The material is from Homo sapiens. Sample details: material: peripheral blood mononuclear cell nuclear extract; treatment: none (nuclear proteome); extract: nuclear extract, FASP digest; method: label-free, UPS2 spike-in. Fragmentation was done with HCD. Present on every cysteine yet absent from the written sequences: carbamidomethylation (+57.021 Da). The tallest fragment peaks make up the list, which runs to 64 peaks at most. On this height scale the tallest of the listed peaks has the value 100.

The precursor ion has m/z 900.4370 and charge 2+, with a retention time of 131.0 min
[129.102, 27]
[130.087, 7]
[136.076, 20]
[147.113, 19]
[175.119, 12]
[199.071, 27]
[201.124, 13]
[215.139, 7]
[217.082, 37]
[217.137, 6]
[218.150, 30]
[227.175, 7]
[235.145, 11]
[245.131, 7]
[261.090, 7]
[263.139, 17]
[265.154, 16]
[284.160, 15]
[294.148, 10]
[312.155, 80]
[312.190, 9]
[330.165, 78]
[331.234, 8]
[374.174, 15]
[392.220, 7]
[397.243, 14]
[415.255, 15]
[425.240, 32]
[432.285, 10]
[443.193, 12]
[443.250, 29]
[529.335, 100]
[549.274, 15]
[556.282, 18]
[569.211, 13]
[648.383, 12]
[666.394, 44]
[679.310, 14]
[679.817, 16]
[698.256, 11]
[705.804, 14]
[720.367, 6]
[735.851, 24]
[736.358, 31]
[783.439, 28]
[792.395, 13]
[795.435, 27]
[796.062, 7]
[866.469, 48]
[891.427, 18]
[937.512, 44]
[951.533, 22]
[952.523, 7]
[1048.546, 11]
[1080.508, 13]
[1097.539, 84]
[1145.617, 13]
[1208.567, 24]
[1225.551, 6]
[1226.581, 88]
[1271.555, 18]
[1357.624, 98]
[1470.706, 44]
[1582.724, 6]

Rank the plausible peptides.
ESILMECAAEHPTIAK (0.99)

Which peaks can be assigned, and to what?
{"y1-H2O": 129.102, "y1-NH3": 130.087, "y1": 147.113, "b2-H2O": 199.071, "y2-NH3": 201.124, "int TI": 215.139, "b2": 217.082, "int LM-CO": 217.137, "y2": 218.150, "int IL": 227.175, "int LM": 245.131, "int ME": 261.090, "b3-H2O": 312.155, "int PTI": 312.190, "b3": 330.165, "y3": 331.234, "int LME": 374.174, "y4-NH3": 415.255, "b4-H2O": 425.240, "y4": 432.285, "b4": 443.250, "y5": 529.335, "y10++": 549.274, "b5-H2O": 556.282, "y6-H2O": 648.383, "y6": 666.394, "y12++": 679.310, "y12++ 13C": 679.817, "y13++": 735.851, "y13++ 13C": 736.358, "y14++": 792.395, "y7": 795.435, "y8": 866.469, "parent-H2O++": 891.427, "y9": 937.512, "y10-NH3": 1080.508, "y10": 1097.539, "y11-H2O": 1208.567, "y11": 1226.581, "y12": 1357.624, "y13": 1470.706, "b14": 1582.724}

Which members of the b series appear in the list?
b2, b3, b4 and b14.

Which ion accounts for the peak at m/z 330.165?
Identity of m/z 330.165: b3 - the first 3 residues (ESI), charge 1+.